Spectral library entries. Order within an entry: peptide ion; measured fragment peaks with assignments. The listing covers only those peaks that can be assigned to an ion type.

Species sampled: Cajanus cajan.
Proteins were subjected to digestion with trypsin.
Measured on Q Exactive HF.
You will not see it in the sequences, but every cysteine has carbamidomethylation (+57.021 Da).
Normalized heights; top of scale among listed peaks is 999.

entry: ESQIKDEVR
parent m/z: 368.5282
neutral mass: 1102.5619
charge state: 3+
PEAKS
518.2573;999 (y4)
274.1876;561 (y2)
646.3527;468 (y5)
403.2302;348 (y3)
175.1192;335 (y1)
435.7379;330 (y7-NH3++)
315.1667;242 (y5-NH3++)
323.6798;201 (y5++)
385.2188;176 (y3-H2O)
199.0713;145 (b2-H2O)
216.0982;127 (int SQ)
158.0924;102 (y1-NH3)
435.2462;102 (y7-H2O++)
327.1302;101 (b3-H2O)
198.0875;93 (int SQ-H2O)
759.4375;90 (y6)
257.1604;88 (y2-NH3)
245.0775;85 (int DE)
500.2460;51 (y4-H2O)
501.2317;46 (y4-NH3)
380.2222;26 (y6++)
314.6748;24 (y5-H2O++)
244.1297;23 (int KD)
217.0822;22 (b2)
242.1873;18 (int IK)
Est. probability: 0.99

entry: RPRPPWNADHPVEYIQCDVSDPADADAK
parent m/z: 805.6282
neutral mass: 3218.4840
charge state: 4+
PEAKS
687.3309;999 (y7)
518.2636;798 (b13+++)
614.3104;788 (b10++)
545.7804;608 (b9++)
889.3892;361 (y9)
572.6181;360 (b14+++)
776.8898;331 (b13++)
1090.5548;297 (b9)
858.4239;236 (b14++)
470.1875;230 (int PADAD)
914.9649;202 (b15++)
404.2146;156 (y4)
1117.0232;141 (b18++ isotope)
802.3589;139 (y8)
1263.5134;139 (y12)
136.0758;125 (immonium Y)
326.1713;124 (int PVE)
218.1501;124 (y2)
475.5846;124 (b12+++ isotope)
1103.4825;120 (y11)
284.1240;117 (int DPA)
169.1335;109 (int PV-CO)
988.4553;106 (y10)
475.2493;102 (b12+++)
1116.5193;87 (b18++)
442.2270;84 (b11+++)
409.8753;83 (b10+++)
712.3715;83 (b12++)
652.9986;80 (b16+++)
1073.5309;80 (b9-NH3)
519.2371;79 (y5)
745.0213;79 (b18+++ isotope)
605.8012;79 (b10-NH3++)
978.9969;76 (b16++)
1374.5537;75 (y13-NH3)
333.1772;72 (y3)
744.6853;44 (b18+++)
1108.0057;42 (b18-NH3++)
489.2340;41 (int PVEY)
201.1232;40 (y2-NH3)
242.1503;39 (int IQ)
669.3217;37 (y7-H2O)
197.1284;37 (int PV)
404.1237;37 (int QCD)
1391.5763;35 (y13)
1258.5833;34 (b21-NH3++)
605.3073;33 (b10-H2O++)
610.3102;33 (b15+++)
Est. probability: 0.99

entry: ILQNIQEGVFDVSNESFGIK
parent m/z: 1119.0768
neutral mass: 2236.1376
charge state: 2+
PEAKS
881.4383;999 (y8)
1242.5956;984 (y11)
356.1924;820 (int LQN)
1398.6875;737 (y13)
469.2775;714 (b4)
551.3197;660 (y5)
980.5049;610 (y9)
1527.7344;607 (y14)
1638.7635;553 (y15-NH3)
243.1085;515 (int QN)
1095.5293;479 (y10)
452.2494;380 (b4-NH3)
228.1341;376 (int NI)
355.2327;375 (b3)
1655.7908;365 (y15)
464.2878;350 (y4)
794.4037;341 (y7)
242.1492;334 (int LQ)
317.2184;309 (y3)
582.3602;198 (b5)
441.2811;186 (a4)
199.1800;185 (a2)
1341.6735;174 (y12)
1637.7841;162 (y15-H2O)
554.3660;150 (a5)
227.1753;141 (b2)
226.0816;136 (int NE-H2O)
565.3354;122 (b5-NH3)
130.0864;108 (y1-NH3)
680.3622;106 (y6)
244.0923;101 (int NE)
215.1141;98 (int QN-CO)
147.1126;94 (y1)
Est. probability: 0.99